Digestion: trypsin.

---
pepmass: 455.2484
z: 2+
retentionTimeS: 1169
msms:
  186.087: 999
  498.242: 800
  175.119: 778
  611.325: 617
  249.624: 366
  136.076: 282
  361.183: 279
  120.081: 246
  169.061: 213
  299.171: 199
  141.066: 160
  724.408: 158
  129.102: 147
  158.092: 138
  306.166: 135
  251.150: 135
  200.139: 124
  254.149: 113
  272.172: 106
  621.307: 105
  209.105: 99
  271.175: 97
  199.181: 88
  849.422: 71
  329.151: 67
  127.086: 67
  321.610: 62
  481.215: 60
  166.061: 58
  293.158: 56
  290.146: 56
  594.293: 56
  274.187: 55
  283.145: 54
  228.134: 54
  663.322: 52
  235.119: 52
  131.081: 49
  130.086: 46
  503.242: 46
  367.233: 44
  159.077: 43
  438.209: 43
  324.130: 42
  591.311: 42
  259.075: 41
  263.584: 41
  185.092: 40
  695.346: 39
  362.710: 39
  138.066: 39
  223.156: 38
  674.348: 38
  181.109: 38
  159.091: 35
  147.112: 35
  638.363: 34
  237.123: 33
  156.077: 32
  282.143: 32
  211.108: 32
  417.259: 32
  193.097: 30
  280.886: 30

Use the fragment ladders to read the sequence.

The precursor's neutral mass is 908.482 Da, given m/z 455.2484 and charge 2+.

Take water plus a proton (19.018) as the start and read the y series from the C-terminus:
y1 175.119: +156.101 = R
y2 290.146: +115.027 = D
y3 361.183: +71.037 = A
y4 498.242: +137.059 = H
y5 611.325: +113.083 = L/I
y6 724.408: +113.083 = L/I
Subtract the last y ion from the whole peptide (MH+): 185.08 = maybe A + N, or G + Q; order not shown

Beginning at a proton (1.007), read the b ions from the N-terminus:
b2 186.087: +185.080 = maybe A + N, or G + Q; order not shown
b3 299.171: +113.084 = L/I

Together the steps give [185.080 Da]LLHADR, with each open stretch written as its mass. L is written for L/I.

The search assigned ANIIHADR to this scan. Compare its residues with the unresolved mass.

185.080 Da is AN, whose residues add up to 185.080.
Whole peptide: calculated 908.483 Da, measured 908.482.

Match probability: 99%
Interpreted peaks: 175.119 is y1; 290.146 is y2; 361.183 is y3; 498.242 is y4; 249.624 is y4++; 611.325 is y5; 306.166 is y5++; 724.408 is y6; 362.710 is y6++; 186.087 is b2; 299.171 is b3; 481.215 is y4-NH3; 594.293 is y5-NH3; 169.061 is b2-NH3; 282.143 is b3-NH3; 158.092 is a2; 271.175 is a3; 181.109 is int(HA-CO); 200.139 is int(NI-CO); 209.105 is int(HA); 223.156 is int(IH-CO); 228.134 is int(NI); 251.150 is int(IH); 324.130 is int(HAD)